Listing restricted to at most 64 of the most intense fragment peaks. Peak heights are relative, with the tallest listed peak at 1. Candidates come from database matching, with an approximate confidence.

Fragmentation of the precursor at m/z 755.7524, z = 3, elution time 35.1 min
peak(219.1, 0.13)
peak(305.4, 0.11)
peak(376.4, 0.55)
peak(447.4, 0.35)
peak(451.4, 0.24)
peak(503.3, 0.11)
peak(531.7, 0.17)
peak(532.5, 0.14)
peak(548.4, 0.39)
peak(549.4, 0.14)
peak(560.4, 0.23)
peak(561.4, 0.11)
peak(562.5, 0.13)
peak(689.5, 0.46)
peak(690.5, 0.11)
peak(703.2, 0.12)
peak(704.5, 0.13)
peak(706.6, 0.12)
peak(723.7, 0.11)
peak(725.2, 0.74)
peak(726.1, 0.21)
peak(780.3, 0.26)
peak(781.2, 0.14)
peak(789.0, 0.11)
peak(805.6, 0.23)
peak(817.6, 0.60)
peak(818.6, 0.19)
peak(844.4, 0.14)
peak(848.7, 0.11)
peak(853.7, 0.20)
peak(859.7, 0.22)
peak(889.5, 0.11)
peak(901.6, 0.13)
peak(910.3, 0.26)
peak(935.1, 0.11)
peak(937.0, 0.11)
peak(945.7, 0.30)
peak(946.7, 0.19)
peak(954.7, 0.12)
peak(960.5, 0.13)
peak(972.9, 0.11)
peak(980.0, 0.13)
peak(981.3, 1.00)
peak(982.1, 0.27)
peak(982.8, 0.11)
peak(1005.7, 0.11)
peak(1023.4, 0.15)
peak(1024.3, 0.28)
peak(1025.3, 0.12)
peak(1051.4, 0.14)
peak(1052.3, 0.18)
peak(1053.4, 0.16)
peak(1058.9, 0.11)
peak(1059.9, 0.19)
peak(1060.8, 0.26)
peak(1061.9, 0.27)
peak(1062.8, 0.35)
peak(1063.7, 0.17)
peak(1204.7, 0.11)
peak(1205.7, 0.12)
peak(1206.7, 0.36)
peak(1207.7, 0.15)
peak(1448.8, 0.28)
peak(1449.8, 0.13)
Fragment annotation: y1 = 451.4, y2 = 548.4, y3 = 704.5, y4 = 805.6, y6 = 1005.7, y7 = 1062.8, y10 = 1448.8, y10 2+ = 725.2, y11 2+ = 789.0, y12 2+ = 853.7, y13 2+ = 910.3, y14 2+ = 945.7, b1 = 376.4, b2 = 447.4, b3 = 560.4, b4 = 689.5, b5 = 817.6, b13 2+ = 859.7, y2 isotope = 549.4, b3 isotope = 561.4, b4 isotope = 690.5, b5 isotope = 818.6, y7 isotope = 1063.7, y10 isotope = 1449.8
Interpretation: (itraq8)-AALEQPC(cam)EGSLTRPK(itraq8)
Confidence: almost certain
Alternative assignments: -
Chemical formula: C83[13C]14H165N27[15N]2O30S
Calculated monoisotopic mass: 2264.2408 Da
Precursor mass error: -2.4 ppm
Matched intensity: 48%
Bond coverage: 11 of 14
Stretches of unproven order: P6-E8, S10-L11

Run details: The sample is from Rattus rattus. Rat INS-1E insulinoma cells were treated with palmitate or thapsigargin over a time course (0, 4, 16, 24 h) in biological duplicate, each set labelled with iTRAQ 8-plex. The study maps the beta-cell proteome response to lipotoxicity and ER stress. Sample details: material: INS-1E insulinoma cells; strain: INS-1E. The enzyme used for digestion was trypsin. Fragmentation was carried out by CID, with LTQ Orbitrap Velos as the instrument. Fragment tolerance: 0.5 m/z.